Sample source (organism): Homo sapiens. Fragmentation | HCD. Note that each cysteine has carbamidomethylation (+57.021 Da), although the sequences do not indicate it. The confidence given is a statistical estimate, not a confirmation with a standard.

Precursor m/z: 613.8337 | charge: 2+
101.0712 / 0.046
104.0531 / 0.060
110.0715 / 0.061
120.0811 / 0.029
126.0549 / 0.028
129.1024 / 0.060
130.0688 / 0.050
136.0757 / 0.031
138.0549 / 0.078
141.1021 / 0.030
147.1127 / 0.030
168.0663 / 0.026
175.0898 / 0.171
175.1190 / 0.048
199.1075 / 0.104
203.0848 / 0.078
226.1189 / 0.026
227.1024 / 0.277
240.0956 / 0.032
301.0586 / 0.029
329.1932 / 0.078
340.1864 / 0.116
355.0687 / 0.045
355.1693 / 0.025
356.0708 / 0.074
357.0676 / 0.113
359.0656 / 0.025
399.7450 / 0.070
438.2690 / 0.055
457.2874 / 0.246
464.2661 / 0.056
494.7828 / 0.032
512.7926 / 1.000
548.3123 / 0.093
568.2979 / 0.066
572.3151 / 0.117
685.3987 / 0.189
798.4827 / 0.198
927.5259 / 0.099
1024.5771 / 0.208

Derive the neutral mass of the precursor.
Result 1225.653 Da; calc: (m/z − 1.00728) × 2.

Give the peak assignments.
175.1190  y1
329.1932  y3
457.2874  y4
572.3151  y5
685.3987  y6
798.4827  y7
399.7450  y7++
927.5259  y8
464.2661  y8++
1024.5771  y9
512.7926  y9++
548.3123  y10++
203.0848  b2
175.0898  a2
199.1075  int. PE-CO
227.1024  int. PE
340.1864  int. PEI
568.2979  int. PEIID
104.0531  imm M

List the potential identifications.
MAPEIIDKGPR
Assignment confidence: near certain

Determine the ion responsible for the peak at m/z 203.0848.
Assignment for m/z 203.0848: b2, i.e. the first 2 residues (MA), charge 1+.

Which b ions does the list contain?
b2.